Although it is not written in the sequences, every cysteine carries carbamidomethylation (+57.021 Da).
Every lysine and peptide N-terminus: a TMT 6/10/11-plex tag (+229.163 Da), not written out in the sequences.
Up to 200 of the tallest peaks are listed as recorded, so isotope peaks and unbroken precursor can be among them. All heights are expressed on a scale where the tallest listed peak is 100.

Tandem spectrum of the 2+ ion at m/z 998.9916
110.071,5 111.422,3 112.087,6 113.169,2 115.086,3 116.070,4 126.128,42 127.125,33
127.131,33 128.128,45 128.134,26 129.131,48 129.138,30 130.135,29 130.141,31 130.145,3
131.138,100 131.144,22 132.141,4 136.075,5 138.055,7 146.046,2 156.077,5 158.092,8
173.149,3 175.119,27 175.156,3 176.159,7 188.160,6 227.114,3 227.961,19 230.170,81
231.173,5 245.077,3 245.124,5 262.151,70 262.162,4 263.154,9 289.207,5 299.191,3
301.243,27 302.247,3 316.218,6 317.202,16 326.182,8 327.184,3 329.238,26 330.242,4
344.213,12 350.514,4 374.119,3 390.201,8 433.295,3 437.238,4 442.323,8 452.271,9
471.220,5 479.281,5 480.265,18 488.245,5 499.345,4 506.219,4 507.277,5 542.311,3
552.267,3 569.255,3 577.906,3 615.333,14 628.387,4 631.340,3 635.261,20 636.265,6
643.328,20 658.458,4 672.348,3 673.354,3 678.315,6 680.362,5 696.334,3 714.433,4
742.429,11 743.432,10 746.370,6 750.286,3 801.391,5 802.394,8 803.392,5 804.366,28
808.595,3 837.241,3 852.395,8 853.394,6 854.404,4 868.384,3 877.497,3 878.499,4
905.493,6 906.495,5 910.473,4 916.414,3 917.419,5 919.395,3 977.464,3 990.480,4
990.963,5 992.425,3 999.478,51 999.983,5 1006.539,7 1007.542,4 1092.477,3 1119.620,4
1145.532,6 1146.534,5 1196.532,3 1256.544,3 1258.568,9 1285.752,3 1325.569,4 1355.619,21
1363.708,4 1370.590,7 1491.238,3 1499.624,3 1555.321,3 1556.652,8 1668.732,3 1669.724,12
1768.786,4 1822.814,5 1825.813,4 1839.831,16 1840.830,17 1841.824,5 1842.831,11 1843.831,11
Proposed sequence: VLGENYTLQDEEDSR
Estimated confidence: 99%
Formula: C81[13C]4H134N21[15N]O33
Calculated monoisotopic mass: 1995.9588 Da
Precursor mass error: +4.9 ppm
Backbone bonds with an ion: 13 of 14
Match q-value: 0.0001
Precursor neutral mass: 1995.969 Da
Labelled peaks:
| m/z | ion |
|---|---|
| 112.09 | imm R-NH3 |
| 126.13 | tag reporter |
| 127.13 | tag reporter |
| 127.13 | tag reporter |
| 128.13 | tag reporter |
| 128.13 | tag reporter |
| 129.13 | tag reporter |
| 129.14 | tag reporter |
| 130.14 | tag reporter |
| 130.14 | tag reporter |
| 130.15 | tag reporter |
| 131.14 | tag reporter |
| 131.14 | tag reporter |
| 132.14 | tag reporter isotope |
| 136.08 | imm Y |
| 158.09 | y1-NH3+ |
| 175.12 | y1+ |
| 230.17 | intact tag |
| 231.17 | intact tag isotope |
| 245.12 | y2-NH3+ |
| 262.15 | y2+ |
| 263.15 | y2+ isotope |
| 301.24 | a1+ |
| 302.25 | a1+ isotope |
| 329.24 | b1+ |
| 330.24 | b1+ isotope |
| 374.12 | internal-DEE |
| 442.32 | b2+ |
| 499.35 | b3+ |
| 506.22 | y4+ |
| 628.39 | b4+ |
| 635.26 | y5+ |
| 636.27 | y5+ isotope |
| 714.43 | a5+ |
| 742.43 | b5+ |
| 743.43 | b5+ isotope |
| 750.29 | y6+ |
| 877.50 | a6+ |
| 905.49 | b6+ |
| 906.50 | b6+ isotope |
| 990.48 | parent-NH3++ |
| 1006.54 | b7+ |
| 1007.54 | b7+ isotope |
| 1092.48 | y9+ |
| 1119.62 | b8+ |
| 1668.73 | y14+ |

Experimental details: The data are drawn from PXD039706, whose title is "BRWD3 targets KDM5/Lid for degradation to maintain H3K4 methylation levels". The sample originates from Drosophila melanogaster. The sample: material: embryos; time: 18-24 h after egg laying; extract: anti-HA immunoprecipitation; mixed conditions: BRWD3-HA IP and Oregon-R control IP, 3 replicates each. Proteolytic enzyme: trypsin. Which instrument and fragmentation? Orbitrap Fusion and HCD.